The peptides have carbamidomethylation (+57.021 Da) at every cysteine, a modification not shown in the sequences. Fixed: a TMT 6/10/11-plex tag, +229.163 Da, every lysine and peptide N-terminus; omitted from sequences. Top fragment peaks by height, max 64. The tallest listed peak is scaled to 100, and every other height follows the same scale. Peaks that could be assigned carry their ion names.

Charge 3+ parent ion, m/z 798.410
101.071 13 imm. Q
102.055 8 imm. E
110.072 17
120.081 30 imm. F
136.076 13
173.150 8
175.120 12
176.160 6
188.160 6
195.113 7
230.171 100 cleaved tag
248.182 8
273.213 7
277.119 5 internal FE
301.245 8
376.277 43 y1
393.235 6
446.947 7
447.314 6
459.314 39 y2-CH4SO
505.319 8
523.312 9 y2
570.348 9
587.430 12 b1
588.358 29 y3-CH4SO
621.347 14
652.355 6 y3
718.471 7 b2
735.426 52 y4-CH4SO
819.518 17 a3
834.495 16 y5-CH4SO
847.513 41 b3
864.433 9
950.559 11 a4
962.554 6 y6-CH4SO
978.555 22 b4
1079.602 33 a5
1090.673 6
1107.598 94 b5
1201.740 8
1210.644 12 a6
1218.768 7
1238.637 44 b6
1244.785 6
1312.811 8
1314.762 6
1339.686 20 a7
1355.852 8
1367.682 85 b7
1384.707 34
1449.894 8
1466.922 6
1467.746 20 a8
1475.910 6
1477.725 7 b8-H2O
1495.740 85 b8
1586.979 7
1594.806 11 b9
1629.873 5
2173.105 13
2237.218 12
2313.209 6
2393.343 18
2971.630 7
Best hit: KMEMEMEQVFEM[Oxidation]K
P(correct): 99%
Could also be: none
Calculated mass: 2392.2119 Da; Explained intensity: 73%; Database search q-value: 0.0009; From protein: Septin-7 (SEPTIN7, Q16181); Taxon: Homo sapiens; Observed mass: 2392.208 Da; Stretches of unproven order: none

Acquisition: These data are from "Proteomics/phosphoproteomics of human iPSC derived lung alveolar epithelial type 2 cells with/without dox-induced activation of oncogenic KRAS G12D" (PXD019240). The origin of the sample is Homo sapiens. The sample: strain: iPSC line with NKX2-1 GFP and SFTPC tdTomato reporters; material: iPSC-derived alveolar epithelial type 2 cells; genotype: doxycycline-inducible KRAS G12D in AAVS1; extract: whole proteome; tmt mix: doxycycline vs vehicle. Digestion protease: trypsin. Which instrument? Q Exactive HF-X. The peak lists were processed by MaxQuant, which moves fragments of known charge to their 1+ m/z.